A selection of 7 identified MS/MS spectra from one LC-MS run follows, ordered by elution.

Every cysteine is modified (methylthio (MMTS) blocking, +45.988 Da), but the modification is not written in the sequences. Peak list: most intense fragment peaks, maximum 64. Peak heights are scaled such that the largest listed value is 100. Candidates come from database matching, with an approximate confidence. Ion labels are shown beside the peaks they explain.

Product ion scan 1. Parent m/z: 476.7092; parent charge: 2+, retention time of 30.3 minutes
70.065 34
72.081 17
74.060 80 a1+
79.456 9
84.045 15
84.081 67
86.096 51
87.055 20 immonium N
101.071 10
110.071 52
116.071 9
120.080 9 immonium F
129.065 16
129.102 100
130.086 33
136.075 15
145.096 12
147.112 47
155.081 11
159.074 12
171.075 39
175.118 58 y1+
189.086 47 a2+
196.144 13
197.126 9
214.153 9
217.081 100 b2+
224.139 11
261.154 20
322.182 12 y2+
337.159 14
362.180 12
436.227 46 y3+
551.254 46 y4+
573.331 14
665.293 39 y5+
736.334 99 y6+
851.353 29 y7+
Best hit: TDANDNFR
ID confidence: 0.99
Cleavages seen: 7 of 7; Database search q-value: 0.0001; Organism: Saccharomyces cerevisiae; Order not fixed by the main ion series: none

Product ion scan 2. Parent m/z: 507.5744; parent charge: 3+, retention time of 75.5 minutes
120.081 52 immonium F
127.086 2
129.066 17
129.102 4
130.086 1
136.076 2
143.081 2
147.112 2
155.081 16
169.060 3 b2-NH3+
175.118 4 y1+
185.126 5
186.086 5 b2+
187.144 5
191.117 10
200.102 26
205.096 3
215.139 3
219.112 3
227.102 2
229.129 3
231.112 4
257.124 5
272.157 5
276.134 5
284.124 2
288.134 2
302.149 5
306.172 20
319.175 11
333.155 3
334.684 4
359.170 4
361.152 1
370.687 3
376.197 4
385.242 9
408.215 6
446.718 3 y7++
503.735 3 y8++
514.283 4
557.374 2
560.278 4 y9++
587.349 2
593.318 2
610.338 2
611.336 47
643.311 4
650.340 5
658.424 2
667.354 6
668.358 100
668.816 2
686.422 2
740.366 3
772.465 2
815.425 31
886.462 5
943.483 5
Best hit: GQTDINPFDDSRR
ID confidence: 0.90
Cleavages seen: 5 of 12; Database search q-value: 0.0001; Organism: Saccharomyces cerevisiae; Order not fixed by the main ion series: G1-Q2, T3-D4, P7-R12

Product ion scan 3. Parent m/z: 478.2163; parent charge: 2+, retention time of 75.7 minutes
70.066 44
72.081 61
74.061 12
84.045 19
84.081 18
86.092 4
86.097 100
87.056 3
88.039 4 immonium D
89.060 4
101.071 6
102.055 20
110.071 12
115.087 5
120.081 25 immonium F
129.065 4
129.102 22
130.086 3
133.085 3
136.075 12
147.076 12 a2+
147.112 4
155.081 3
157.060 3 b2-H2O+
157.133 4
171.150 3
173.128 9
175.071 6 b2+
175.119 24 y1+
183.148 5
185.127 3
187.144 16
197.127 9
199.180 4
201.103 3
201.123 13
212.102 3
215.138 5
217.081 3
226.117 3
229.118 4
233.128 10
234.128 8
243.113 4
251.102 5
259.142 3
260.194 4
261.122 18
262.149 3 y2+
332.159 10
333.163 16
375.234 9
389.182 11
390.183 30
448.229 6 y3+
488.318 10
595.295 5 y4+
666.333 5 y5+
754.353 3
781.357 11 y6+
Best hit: SSDAFWSR
ID confidence: 0.90
Cleavages seen: 6 of 7; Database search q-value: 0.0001; Organism: Saccharomyces cerevisiae; Order not fixed by the main ion series: none

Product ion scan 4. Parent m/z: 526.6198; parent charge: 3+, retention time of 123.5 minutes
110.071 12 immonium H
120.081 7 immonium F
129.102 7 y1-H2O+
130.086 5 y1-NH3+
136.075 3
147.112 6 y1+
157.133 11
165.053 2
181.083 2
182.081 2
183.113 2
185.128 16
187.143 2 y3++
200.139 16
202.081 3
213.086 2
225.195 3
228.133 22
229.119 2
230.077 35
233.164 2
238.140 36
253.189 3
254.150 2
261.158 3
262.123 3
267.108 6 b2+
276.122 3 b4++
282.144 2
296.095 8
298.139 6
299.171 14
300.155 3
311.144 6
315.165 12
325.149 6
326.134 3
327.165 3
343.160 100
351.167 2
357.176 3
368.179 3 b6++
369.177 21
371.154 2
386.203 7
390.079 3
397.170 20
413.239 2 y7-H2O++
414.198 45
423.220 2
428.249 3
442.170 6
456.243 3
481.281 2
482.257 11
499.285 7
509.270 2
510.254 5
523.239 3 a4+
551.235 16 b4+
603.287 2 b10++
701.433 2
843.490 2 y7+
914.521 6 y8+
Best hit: HEFHIANLENILK
ID confidence: 0.90
Cleavages seen: 6 of 12; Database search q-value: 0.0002; Organism: Saccharomyces cerevisiae; Order not fixed by the main ion series: H1-E2, F3-H4, N7-N10

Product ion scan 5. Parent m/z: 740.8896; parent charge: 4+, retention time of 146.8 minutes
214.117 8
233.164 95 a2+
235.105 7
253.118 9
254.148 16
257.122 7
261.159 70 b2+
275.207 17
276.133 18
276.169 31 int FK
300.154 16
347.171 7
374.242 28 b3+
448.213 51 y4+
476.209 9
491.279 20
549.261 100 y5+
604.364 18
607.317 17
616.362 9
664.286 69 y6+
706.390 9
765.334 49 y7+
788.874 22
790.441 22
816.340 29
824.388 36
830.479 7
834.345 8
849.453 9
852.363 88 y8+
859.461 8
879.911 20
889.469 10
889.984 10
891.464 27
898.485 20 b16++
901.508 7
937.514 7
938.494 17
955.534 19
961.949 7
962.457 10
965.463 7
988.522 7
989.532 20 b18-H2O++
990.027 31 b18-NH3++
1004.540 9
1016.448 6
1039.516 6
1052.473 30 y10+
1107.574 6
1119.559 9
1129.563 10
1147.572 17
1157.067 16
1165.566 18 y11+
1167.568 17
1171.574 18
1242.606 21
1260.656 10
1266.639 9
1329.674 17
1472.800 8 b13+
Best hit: LFIFKPNSPSILDHSVISISTDTGSER
ID confidence: 0.90
Cleavages seen: 10 of 26; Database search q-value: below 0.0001; Organism: Saccharomyces cerevisiae; Order not fixed by the main ion series: L1-F2, F4-D13, H14-V16, S18-I19, G24-R27
Likely co-fragmented peptide: VNFDLGQVGEVFR (2+, m/z 740.38): b2+ 214.117, b4+ 476.209, y5+ 607.317, y8+ 891.464, y9+ 1004.540, y11+ 1266.639

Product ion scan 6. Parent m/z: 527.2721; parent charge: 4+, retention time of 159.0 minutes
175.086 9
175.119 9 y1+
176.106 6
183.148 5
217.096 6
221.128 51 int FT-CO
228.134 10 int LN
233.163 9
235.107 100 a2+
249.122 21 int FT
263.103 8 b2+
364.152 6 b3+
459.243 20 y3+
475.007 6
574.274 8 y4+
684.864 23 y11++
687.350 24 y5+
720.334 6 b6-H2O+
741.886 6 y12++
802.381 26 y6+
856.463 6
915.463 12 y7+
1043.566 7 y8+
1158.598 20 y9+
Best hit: DFTFLNPLDKIDLDFHR
ID confidence: 0.99
Cleavages seen: 12 of 16; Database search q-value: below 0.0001; Organism: Saccharomyces cerevisiae; Order not fixed by the main ion series: D1-F2, F4-L5, P7-L8, F15-H16

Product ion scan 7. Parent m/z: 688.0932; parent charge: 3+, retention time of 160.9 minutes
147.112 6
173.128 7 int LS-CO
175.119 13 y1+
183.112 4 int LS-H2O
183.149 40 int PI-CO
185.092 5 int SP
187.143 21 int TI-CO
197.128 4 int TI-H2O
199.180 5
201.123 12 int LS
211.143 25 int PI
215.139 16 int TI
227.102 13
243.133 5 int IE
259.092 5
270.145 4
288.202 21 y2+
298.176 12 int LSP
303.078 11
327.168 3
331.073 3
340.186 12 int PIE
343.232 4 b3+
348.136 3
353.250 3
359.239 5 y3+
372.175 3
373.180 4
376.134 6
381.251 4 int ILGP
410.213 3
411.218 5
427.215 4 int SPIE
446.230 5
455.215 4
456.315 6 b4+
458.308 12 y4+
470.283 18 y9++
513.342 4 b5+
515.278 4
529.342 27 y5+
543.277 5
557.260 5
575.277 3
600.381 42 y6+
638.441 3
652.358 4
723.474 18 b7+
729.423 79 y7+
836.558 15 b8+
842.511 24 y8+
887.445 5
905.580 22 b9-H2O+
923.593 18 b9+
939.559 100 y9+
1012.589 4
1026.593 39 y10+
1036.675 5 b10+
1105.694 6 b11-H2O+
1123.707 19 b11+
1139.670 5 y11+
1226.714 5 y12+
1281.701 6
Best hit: KTILGPILSLSPIEAAVAIR
ID confidence: 0.99
Cleavages seen: 16 of 19; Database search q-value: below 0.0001; Organism: Saccharomyces cerevisiae; Order not fixed by the main ion series: K1-I3, P6-I7

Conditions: The origin of the sample is Saccharomyces cerevisiae. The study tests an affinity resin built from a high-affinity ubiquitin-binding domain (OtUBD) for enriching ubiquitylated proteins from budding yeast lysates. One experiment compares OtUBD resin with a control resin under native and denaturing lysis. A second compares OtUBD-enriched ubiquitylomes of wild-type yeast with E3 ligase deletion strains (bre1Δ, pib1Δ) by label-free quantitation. The sample: material: whole cell lysate, affinity pulldown eluate; medium: YPD; time: mid-exponential phase. Protease: trypsin. Data acquired on Q Exactive.